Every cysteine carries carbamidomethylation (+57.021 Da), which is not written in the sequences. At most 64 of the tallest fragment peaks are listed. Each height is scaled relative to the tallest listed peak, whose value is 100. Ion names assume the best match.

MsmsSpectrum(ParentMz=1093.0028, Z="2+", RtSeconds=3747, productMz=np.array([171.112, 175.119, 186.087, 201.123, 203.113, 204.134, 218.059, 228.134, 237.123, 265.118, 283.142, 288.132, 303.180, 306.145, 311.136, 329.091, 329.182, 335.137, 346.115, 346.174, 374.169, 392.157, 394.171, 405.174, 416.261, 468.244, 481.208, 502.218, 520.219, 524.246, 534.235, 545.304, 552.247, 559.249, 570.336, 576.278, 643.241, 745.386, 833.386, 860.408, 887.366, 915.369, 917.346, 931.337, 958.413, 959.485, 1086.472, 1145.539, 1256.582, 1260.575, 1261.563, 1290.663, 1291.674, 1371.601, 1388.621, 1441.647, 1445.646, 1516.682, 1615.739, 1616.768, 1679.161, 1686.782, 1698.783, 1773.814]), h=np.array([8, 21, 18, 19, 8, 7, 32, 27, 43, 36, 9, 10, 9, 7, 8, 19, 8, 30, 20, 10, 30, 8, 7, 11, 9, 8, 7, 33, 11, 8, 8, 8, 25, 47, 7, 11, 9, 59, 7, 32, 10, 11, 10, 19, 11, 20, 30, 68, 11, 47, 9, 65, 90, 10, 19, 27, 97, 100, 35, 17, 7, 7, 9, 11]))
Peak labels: 1516.682 = y14, 1445.646 = y13, 1145.539 = y10, 745.386 = y6, 1260.575 = y11, 237.123 = a2, 265.118 = b2, 1615.739 = y15, 860.408 = y7, 228.134 = internal-VAG, 552.247 = b5-18, 175.119 = y1, 959.485 = y8, 1388.621 = y12, 186.087 = internal-GQ, 1773.814 = y17, 288.132 = internal-FSA-18, 1371.601 = y12-17, 416.261 = y3, 283.142 = internal-YF-28, 303.180 = y2, 311.136 = internal-YF, 171.112 = internal-AV, 545.304 = y4, 329.182 = internal-SAVA, 1686.782 = y16, 306.145 = internal-FSA, 394.171 = b3-18, 481.208 = b4-18
Call: TYFSAVAGQDGEVDAEELQR, firm, 99%
Mods: none
Molecular formula: C93H141N25O36
Error: -2.8 ppm
Neutral mass: 2183.991 Da
Order not shown by the fragments: T1-Y2, G11-E12, A15-E16
Probable co-eluting peptide: TDVATGSLGQGLGAACGMAYTGK [z=2] - 204.134 = y2, 468.244 = y4, 887.366 = y8, 958.413 = y9, 1086.472 = y11, 1441.647 = y15, 1698.783 = y18

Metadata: The analysed material came from Homo sapiens. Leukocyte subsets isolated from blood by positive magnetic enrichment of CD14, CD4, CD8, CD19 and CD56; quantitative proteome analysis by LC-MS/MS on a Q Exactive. Recorded for this sample: clinical group: rheumatoid arthritis; material: CD14+ monocytes; treatment: tocilizumab; time: 4 months; method: LC-MS/MS Q Exactive. Fragmentation used: HCD.